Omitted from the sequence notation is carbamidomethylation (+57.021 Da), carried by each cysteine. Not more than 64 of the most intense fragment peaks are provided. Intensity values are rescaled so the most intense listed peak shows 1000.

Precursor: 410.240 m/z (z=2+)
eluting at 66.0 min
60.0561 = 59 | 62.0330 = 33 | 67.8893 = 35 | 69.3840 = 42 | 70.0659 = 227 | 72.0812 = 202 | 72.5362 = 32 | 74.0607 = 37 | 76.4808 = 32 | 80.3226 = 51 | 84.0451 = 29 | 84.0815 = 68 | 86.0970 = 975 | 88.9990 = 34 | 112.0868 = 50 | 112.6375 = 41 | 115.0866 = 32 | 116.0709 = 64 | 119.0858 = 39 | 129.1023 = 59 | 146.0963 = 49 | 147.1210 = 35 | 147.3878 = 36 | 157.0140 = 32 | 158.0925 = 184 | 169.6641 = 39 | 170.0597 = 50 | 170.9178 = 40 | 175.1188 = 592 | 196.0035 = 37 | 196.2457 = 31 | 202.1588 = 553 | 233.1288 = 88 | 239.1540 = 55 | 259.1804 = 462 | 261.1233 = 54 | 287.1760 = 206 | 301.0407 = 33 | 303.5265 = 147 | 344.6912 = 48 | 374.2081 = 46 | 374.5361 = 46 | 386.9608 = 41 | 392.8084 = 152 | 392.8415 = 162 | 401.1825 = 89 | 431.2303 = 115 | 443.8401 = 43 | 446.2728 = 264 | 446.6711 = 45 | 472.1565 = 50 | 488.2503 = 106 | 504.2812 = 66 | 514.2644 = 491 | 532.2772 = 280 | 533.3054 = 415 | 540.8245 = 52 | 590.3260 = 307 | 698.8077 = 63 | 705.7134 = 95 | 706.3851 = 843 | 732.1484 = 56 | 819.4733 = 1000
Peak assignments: 175.1188 [y1 +R]; 446.2728 [y4 +TGI]; 533.3054 [y5 +S]; 287.1760 [b3 +AKS]; 374.2081 [b4 +S]; 532.2772 [b6 +TG]; 158.0925 [y1-NH3]; 514.2644 [b6-H2O]; 259.1804 [a3]; 504.2812 [a6]; 819.4733 [prec]; 74.0607 [imm. T]; 84.0815 [imm. K-NH3]; 86.0970 [imm. L/I]; 112.0868 [imm. R-NH3]
Peptide call: AKSSTGIR 75%

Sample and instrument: Taxon: Schistosoma mansoni. Experimental condition: material: esophageal fragment; time: adult, 45 days after mouse infection. Peptides were generated by digestion with trypsin.